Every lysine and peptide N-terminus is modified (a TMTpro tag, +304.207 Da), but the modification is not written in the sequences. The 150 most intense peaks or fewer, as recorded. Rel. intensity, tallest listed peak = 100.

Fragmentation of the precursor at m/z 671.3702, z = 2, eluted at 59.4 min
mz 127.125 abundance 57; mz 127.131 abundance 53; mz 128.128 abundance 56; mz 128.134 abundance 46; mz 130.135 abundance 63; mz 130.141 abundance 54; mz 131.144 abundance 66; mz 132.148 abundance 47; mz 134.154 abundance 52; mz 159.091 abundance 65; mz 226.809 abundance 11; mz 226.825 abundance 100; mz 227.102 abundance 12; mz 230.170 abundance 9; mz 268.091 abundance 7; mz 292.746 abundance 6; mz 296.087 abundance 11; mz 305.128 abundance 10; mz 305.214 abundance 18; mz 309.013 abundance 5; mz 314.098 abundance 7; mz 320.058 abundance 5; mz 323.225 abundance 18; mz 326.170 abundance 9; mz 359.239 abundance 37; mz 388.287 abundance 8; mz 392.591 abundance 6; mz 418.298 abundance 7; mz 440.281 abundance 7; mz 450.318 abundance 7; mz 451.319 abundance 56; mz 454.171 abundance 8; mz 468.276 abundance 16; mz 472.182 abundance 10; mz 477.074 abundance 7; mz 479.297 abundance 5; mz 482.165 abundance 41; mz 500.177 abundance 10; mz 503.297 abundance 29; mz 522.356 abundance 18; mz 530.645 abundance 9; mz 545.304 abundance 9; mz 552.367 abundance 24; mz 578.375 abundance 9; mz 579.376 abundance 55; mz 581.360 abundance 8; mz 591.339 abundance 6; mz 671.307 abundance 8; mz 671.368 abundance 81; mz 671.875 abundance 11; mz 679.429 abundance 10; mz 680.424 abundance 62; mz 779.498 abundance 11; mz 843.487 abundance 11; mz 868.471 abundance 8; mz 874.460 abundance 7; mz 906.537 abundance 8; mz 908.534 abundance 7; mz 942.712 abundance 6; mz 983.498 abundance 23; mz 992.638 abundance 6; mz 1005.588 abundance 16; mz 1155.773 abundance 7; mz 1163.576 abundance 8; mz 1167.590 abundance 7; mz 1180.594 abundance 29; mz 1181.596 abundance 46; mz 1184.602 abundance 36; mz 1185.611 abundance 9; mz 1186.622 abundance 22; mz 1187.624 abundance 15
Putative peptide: YLSEADLAR (high, 90%)
Modified residues: only the fixed ones
Molecular formula: C53[13C]7H97N13[15N]2O19
Calculated mass: 1340.7261 Da
Precursor error: -0.2 ppm
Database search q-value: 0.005
Protein: TPM domain-containing protein (Bd1209, Q6MNN5)
Residues: 7-15
Organism: Bdellovibrio bacteriovorus
Annotation:
127.125,tag reporter
127.131,tag reporter
128.128,tag reporter
128.134,tag reporter
130.135,tag reporter
130.141,tag reporter
131.144,tag reporter
132.148,tag reporter
134.154,tag reporter
305.214,tag ion
359.239,y(3)
440.281,a(1)
468.276,b(1)
545.304,y(5)
581.360,b(2)
671.368,parent^2
671.875,parent^2 13C
868.471,b(5)
874.460,y(8)
983.498,b(6)

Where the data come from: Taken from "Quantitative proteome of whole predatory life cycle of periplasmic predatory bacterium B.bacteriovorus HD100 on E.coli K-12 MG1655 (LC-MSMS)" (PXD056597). The sample material stems from Bdellovibrio bacteriovorus HD100. Experimental condition: strain: HD100 and K-12 MG1655; material: cell pellet; genotype: wild type; medium: Ca/HEPES buffer. The digesting enzyme was trypsin. Measured on Orbitrap Fusion Lumos.